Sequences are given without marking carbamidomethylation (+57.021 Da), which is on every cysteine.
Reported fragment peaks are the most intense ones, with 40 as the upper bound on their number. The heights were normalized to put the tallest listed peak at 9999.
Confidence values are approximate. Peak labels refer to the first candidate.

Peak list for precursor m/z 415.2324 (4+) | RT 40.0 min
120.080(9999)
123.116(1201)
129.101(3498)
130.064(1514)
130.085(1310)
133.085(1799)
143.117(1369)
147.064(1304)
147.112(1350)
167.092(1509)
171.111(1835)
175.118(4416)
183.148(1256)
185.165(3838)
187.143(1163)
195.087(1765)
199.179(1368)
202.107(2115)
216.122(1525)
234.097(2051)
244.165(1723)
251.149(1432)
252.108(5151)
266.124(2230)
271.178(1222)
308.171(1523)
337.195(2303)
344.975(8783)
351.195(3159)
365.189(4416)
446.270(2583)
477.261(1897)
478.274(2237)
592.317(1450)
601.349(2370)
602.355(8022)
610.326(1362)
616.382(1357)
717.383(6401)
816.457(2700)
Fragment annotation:
a2 143.117
b2 171.111
y1 175.118
int(GGH) 252.108
int(AGH) 266.124
y2-NH3 271.178
int(GHL) 308.171
a4 337.195
b4 365.189
y4 446.270
y9++ 477.261
b5 478.274
y6 602.355
y7 717.383
y8 816.457
Candidate: IGGHLVAGHVDGVGTIR
Estimated probability: 0.99
Molecular formula: C72H120N24O21; Precursor error: -3.3 ppm; Explained intensity: 45%; Backbone bonds with an ion: 9 of 16; Protein: Riboflavin synthase (ribE, A0A0K2GFF9); Protein positions: 93-109; Taxon: Nitrospira moscoviensis; Residues whose order the peaks leave open: I1-G2, G3-H4, V6-G8, G12-V13, G14-I16

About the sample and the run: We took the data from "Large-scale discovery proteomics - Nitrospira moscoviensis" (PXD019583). In terms of species, the sample is from Nitrospira moscoviensis. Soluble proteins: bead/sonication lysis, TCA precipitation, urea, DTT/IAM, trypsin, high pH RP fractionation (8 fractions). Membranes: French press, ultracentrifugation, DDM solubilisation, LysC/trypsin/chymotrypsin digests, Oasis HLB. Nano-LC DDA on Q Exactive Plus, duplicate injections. Conditions of this sample: run type: fraction series; strain: M-1; genome: NZ_CP011801.1; material: cells; medium: NOB mineral salts medium with nitrite; setting: membrane bioreactor, steady state; extract: soluble protein fraction, high pH reversed-phase fractionated; fraction: high pH fraction 6. The peptides result from digestion with trypsin.